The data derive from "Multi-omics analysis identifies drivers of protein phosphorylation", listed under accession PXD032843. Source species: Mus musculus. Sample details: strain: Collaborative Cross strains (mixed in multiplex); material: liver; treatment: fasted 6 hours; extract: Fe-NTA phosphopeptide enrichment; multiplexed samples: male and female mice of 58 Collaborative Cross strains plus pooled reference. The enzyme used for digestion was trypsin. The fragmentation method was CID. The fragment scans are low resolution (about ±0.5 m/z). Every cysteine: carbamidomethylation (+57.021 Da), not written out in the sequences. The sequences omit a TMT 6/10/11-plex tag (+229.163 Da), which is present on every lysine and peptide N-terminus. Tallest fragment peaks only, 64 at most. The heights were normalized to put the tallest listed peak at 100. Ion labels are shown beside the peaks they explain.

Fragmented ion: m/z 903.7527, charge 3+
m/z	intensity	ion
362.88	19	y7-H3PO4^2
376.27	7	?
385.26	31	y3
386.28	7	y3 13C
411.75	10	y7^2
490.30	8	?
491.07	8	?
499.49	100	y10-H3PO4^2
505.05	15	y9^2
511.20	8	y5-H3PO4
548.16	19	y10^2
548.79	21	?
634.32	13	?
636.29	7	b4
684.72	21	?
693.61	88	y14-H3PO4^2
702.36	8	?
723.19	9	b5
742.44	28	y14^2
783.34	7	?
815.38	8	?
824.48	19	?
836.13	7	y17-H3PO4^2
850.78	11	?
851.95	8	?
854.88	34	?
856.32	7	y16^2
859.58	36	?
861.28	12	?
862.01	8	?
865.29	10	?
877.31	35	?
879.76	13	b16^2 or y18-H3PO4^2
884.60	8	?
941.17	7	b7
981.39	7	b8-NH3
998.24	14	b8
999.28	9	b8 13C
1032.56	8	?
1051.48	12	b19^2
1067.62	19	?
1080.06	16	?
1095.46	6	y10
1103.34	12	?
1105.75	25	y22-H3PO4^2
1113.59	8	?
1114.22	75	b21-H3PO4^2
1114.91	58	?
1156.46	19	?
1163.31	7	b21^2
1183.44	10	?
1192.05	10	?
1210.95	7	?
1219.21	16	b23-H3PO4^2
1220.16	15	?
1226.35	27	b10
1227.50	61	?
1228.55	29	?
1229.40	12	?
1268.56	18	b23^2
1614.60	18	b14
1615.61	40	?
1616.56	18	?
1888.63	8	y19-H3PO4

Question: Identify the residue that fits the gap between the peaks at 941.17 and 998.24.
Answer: That is a gap of 57.07, so it matches glycine (G) (residue mass 57.02).

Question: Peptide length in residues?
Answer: Length: 24 residues.

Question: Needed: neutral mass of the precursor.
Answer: A neutral mass of 2708.236 Da follows from (m/z − 1.00728) × 3.

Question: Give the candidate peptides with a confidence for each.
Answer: ATFSSMSGLDSVSDSGEGRGS[Phospho]PLR
Estimated confidence: confident

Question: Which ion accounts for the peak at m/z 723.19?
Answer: m/z 723.19 is due to b5, that is, the first 5 residues (ATFSS), charge 1+.

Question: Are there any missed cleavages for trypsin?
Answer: 1 missed: after R19.